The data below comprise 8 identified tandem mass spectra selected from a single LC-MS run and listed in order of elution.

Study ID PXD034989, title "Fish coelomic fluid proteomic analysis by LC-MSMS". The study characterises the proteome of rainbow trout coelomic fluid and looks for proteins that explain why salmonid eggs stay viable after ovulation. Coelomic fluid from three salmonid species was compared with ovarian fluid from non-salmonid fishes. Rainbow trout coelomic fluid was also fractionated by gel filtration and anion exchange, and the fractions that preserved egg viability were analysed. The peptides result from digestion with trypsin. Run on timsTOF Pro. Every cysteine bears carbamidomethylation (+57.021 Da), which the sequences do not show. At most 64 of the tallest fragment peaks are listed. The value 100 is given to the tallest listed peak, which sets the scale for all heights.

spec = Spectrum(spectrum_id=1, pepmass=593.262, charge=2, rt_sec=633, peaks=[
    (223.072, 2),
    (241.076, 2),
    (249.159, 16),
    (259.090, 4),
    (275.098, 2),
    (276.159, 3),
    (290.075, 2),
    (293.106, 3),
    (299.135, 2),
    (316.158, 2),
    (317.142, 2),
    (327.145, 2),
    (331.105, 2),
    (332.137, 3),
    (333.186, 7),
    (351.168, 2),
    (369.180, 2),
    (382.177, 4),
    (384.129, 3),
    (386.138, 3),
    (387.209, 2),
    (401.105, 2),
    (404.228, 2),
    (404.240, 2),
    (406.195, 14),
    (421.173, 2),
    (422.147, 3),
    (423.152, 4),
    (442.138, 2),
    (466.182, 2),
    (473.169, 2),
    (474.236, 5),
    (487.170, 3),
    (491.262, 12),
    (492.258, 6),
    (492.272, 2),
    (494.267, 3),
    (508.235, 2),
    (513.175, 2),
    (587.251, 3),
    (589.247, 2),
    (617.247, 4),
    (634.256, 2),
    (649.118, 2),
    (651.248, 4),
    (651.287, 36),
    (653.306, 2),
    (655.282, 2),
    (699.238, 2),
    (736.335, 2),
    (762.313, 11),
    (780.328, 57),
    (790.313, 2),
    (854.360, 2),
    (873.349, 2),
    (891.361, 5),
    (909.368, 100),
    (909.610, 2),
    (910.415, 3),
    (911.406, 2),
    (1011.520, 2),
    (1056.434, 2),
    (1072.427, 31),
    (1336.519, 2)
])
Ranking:
1. LYEECSAGTR	99%
Fragment ions:
249.159  a2
259.090  int EE
316.158  y3-NH3
317.142  y6-H2O++
333.186  y3
404.228  y4
406.195  b3
474.236  y5-NH3
491.262  y5
634.256  y6-NH3
651.287  y6
762.313  y7-H2O
780.328  y7
891.361  y8-H2O
909.368  y8
1072.427  y9

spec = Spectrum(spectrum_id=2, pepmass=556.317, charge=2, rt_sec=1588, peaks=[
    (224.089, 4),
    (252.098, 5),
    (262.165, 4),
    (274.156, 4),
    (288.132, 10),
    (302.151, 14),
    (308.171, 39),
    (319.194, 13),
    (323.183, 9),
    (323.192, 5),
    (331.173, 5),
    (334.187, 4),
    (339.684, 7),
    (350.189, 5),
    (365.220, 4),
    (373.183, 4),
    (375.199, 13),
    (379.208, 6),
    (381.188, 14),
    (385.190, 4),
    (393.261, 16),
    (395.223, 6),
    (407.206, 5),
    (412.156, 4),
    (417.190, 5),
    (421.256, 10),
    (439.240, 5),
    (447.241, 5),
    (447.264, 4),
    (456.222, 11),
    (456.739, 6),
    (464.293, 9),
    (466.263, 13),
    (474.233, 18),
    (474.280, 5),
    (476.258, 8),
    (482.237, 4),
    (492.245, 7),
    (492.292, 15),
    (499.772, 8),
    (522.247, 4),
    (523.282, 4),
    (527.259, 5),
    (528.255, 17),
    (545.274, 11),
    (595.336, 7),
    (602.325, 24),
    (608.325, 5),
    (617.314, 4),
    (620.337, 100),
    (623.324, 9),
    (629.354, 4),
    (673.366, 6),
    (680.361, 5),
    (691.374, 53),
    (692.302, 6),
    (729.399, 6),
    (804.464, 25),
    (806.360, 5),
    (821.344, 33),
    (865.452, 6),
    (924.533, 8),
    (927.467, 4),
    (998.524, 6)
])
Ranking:
1. IGHLAPGFTAK	99%
Fragment ions:
308.171  b3
319.194  y3
373.183  int APGF
379.208  int GHLA
393.261  a4
421.256  b4
464.293  a5
466.263  y4
474.233  int PGFTA
474.280  b5-H2O
492.292  b5
499.772  y10++
523.282  y5
602.325  y6-H2O
620.337  y6
673.366  y7-H2O
691.374  y7
804.464  y8
998.524  y10

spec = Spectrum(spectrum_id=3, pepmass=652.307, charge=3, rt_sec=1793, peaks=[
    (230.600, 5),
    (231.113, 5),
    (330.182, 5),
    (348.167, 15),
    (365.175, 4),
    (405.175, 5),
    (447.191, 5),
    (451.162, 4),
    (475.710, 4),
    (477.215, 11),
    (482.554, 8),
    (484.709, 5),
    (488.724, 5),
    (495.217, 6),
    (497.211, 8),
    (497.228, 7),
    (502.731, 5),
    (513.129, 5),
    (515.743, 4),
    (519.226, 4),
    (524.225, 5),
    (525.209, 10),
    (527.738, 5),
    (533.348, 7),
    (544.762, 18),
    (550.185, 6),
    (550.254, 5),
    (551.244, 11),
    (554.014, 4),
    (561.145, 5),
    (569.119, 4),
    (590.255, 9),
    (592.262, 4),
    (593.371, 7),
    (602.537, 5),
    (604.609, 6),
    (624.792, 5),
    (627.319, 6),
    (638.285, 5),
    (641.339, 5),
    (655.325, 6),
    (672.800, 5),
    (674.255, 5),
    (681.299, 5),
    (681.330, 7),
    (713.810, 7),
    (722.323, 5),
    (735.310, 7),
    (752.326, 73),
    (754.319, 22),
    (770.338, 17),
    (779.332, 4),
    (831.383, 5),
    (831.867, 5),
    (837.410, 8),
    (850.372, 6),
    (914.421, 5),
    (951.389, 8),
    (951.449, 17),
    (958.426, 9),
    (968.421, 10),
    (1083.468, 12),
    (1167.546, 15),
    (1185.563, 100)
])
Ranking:
1. QFEHLDPHNQNTFEAK	90%
Fragment ions:
405.175  b3
495.217  int EHLD
502.731  b8++
524.225  b4-H2O
525.209  b4-NH3
544.762  y9++
551.244  b9-NH3++
627.319  a5
638.285  b5-NH3
655.325  b5
722.323  b12-H2O++
752.326  b6-H2O
770.338  b6
831.383  y14-H2O++
831.867  y14-NH3++
837.410  y7
850.372  b7-NH3
951.449  y8
1167.546  y10-H2O
1185.563  y10

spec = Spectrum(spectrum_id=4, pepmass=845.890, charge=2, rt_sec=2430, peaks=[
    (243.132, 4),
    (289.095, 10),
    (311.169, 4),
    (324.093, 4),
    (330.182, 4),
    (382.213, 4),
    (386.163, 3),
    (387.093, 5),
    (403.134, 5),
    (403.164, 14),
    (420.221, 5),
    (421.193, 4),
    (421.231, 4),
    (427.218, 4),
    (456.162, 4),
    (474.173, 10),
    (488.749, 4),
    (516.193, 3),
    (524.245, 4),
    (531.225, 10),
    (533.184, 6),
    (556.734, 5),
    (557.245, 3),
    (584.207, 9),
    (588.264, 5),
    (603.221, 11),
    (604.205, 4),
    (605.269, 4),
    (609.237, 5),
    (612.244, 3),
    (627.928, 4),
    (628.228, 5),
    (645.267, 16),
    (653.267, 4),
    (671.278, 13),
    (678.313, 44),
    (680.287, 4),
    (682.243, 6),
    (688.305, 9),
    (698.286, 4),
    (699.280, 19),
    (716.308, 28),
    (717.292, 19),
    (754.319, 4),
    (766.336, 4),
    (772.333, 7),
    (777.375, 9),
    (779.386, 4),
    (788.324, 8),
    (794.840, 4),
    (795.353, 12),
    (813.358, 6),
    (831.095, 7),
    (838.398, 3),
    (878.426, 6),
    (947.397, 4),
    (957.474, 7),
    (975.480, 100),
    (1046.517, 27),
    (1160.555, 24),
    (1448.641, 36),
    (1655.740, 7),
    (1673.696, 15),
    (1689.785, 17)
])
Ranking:
1. IECQNAPTVEECIK	99%
Fragment ions:
243.132  b2
289.095  int CQ
403.164  b3
420.221  y3
427.218  int PTVE
474.173  int CQNA
531.225  b4
628.228  b5-NH3
645.267  b5
678.313  y5
688.305  a6
698.286  b6-H2O
699.280  b6-NH3
716.308  b6
777.375  y6
795.353  b7-H2O
813.358  b7
878.426  y7
957.474  y8-H2O
975.480  y8
1046.517  y9
1160.555  y10
1448.641  y12

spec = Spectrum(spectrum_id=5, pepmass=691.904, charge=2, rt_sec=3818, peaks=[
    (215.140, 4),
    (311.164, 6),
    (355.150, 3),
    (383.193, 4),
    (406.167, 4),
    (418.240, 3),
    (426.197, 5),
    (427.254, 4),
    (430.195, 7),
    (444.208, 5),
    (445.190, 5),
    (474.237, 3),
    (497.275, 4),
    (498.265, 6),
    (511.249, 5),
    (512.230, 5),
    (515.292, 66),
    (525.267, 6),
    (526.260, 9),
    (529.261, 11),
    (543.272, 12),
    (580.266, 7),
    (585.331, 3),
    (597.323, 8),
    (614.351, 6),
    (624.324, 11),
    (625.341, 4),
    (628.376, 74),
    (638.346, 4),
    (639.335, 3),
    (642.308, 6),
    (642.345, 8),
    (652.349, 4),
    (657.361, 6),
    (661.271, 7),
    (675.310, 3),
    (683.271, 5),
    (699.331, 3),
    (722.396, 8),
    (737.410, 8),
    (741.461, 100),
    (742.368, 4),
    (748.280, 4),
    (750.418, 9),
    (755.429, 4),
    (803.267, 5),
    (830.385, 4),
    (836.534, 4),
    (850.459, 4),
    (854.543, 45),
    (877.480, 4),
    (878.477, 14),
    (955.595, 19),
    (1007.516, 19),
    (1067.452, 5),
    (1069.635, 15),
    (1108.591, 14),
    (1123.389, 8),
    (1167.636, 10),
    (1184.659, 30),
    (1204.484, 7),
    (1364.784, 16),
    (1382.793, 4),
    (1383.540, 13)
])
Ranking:
1. VVDNTLILPSVGR	99%
Fragment ions:
215.140  int TL
418.240  y4
430.195  int VDNT
444.208  int DNTL
498.265  y5-NH3
511.249  b5-H2O
512.230  b5-NH3
515.292  y5
529.261  b5
614.351  a6
628.376  y6
642.345  b6
741.461  y7
755.429  b7
836.534  y8-H2O
854.543  y8
955.595  y9
1069.635  y10
1167.636  y11-NH3
1184.659  y11
1382.793  precursor

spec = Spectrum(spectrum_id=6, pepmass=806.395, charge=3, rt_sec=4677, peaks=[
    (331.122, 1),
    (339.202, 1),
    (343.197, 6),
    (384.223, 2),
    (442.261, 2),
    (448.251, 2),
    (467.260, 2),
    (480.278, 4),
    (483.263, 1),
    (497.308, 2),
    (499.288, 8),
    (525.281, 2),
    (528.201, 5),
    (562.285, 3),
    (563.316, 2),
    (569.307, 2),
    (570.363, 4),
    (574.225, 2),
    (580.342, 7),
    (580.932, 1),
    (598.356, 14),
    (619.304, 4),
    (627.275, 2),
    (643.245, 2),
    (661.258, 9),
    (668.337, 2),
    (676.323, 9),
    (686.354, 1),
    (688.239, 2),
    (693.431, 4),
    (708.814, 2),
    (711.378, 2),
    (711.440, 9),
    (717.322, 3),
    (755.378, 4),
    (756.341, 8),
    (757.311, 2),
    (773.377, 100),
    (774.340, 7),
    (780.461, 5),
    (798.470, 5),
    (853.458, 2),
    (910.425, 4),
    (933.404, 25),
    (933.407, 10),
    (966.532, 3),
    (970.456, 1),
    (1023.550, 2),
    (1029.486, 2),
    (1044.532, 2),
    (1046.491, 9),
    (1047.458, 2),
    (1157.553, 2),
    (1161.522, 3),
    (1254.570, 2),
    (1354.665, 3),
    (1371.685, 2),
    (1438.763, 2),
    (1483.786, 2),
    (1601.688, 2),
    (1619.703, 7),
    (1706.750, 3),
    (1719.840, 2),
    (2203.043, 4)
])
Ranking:
1. TIQVGVISWGTNDLCPGGNSDVK	99%
Fragment ions:
331.122  int TND
343.197  b3
384.223  int QVGV
442.261  b4
499.288  b5
528.201  int PGGNSD
562.285  y5
570.363  a6
580.342  b6-H2O
598.356  b6
619.304  y6
676.323  y7
693.431  b7-H2O
708.814  y14-NH3++
711.440  b7
717.322  y14++
755.378  y8-H2O
756.341  y8-NH3
773.377  y8
780.461  b8-H2O
798.470  b8
910.425  y17++
933.407  y9
966.532  b9-H2O
1023.550  b10-H2O
1046.491  y10
1161.522  y11
1354.665  b13-NH3
1371.685  b13
1601.688  y15-H2O
1619.703  y15
1706.750  y16
2203.043  y21

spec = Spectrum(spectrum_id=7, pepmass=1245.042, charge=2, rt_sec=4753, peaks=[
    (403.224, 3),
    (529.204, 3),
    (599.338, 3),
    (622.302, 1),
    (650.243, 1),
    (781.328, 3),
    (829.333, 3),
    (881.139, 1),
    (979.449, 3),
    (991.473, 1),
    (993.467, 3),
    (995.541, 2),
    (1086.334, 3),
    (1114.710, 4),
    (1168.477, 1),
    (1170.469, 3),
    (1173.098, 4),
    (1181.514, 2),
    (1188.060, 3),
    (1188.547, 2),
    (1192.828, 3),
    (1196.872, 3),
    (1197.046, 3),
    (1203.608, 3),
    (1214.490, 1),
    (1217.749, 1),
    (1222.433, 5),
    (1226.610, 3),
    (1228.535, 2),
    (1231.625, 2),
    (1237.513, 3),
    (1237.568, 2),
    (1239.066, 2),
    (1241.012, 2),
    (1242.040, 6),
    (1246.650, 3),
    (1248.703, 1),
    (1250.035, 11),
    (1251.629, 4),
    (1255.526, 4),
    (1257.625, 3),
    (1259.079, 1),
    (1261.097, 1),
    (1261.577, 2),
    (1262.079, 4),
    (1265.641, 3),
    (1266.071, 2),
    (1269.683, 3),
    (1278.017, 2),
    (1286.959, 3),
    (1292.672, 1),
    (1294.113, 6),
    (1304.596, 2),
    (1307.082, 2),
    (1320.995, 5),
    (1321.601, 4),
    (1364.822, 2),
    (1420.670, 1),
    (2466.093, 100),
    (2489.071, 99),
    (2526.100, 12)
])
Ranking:
1. YQCTCLDGAVGCIPLCSMDIR	90%
Fragment ions:
403.224  y3
781.328  y6
991.473  y8
1168.477  b10
1304.596  y11-NH3
1321.601  y11
1420.670  y12
2489.071  precursor

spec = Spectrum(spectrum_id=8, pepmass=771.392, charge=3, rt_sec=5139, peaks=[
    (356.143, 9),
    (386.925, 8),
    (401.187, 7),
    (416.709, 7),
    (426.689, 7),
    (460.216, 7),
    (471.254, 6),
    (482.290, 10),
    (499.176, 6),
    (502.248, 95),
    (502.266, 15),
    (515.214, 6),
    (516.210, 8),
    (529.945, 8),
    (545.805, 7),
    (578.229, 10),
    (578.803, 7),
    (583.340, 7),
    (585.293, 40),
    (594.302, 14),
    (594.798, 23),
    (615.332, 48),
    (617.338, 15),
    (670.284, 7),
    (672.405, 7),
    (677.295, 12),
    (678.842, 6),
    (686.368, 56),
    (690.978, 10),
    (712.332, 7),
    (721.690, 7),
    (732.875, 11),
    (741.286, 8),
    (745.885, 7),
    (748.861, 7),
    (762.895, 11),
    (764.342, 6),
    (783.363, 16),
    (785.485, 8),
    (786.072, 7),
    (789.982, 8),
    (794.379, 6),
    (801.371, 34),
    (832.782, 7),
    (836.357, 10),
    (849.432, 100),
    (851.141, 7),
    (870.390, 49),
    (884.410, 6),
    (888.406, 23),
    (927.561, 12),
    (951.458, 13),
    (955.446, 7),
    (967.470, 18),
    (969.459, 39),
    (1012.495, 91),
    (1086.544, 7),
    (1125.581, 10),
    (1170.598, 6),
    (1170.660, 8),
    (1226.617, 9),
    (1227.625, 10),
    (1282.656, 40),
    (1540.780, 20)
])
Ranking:
1. ASGNGEATLSVVTLYYALPEEK	90%
Fragment ions:
356.143  int PEE
416.709  y7-NH3++
499.176  b6-NH3
502.248  y4
516.210  b6
615.332  y5
670.284  b8-H2O
686.368  y6
783.363  b9-H2O
801.371  b9
849.432  y7
870.390  b10-H2O
888.406  b10
969.459  b11-H2O
1012.495  y8
1086.544  b12
1125.581  y9
1226.617  y10
1227.625  y10 isotope
1282.656  b14-H2O